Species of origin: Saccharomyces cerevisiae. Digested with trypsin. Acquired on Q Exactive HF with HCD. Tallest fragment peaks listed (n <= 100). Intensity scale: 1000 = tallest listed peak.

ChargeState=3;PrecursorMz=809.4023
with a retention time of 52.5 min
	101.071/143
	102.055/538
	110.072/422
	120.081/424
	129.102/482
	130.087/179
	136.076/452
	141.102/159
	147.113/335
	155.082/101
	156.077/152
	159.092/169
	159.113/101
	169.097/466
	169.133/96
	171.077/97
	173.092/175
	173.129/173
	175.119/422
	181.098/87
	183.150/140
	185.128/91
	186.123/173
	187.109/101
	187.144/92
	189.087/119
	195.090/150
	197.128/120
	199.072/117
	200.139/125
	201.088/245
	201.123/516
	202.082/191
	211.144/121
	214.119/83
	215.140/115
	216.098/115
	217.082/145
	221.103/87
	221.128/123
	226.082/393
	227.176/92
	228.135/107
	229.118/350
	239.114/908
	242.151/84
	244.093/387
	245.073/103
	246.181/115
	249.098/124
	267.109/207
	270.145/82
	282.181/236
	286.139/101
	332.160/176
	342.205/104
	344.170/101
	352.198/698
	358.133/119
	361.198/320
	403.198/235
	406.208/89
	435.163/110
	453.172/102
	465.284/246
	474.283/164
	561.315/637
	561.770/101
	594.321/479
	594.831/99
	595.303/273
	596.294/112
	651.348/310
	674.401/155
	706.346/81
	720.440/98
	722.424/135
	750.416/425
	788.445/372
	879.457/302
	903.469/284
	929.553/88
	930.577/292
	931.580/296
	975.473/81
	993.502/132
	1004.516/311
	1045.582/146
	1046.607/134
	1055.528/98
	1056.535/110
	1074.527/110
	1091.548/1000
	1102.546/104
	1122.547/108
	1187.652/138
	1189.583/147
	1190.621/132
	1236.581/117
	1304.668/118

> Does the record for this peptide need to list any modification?
No, none.

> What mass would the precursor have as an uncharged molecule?
The calculation (m/z − 1.00728) × 3 returns 2425.185 Da.

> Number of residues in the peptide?
Residues: 21.

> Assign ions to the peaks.
y1 +R (175.12); y2 +W (361.20); y3 +L (474.28); y4 +S (561.32); y5 +I (674.40); y6 +N (788.45); y7 +D (903.47); y8 +T (1004.52); y9 +S (1091.55); y10 +V (1190.62); y11 +N (1304.67); b2 +TH (239.11); b3 +I (352.20); b4 +L (465.28); b5 +E (594.32); b6 +G (651.35); b7 +V (750.42); b8 +E (879.46); b9 +N (993.50); b10 +E (1122.55); b10²⁺ (561.77); b11 +N (1236.58); y2-NH3 (344.17); y9-NH3 (1074.53); b2-H2O (221.10); a7 (722.42); int(VS-CO) (159.11); int(VS-H2O) (169.10); int(ST-H2O) (171.08); int(IS-CO) (173.13); int(NV-CO) (186.12); int(VS) (187.11); int(ST) (189.09); int(TD-H2O) (199.07); int(NI-CO) (200.14); int(IS) (201.12); int(NV) (214.12); int(EN-CO) (216.10); int(TD) (217.08); int(EN-H2O) (226.08); int(IL) (227.18); int(NI) (228.14); int(VE) (229.12); int(EN) (244.09); int(EGV) (286.14); int(NEN) (358.13); immonium E (102.06); immonium H (110.07); immonium W (159.09)

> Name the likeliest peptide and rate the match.
1) THILEGVENENVSTDNISLWR (0.99)

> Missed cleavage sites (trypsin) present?
Missed cleavages: none.

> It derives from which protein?
Phospholipid-transporting ATPase DNF1 (DNF1, P32660), residues 277 to 297.

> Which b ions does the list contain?
b2, b3, b4, b5, b6, b7, b8, b9, b10 and b11.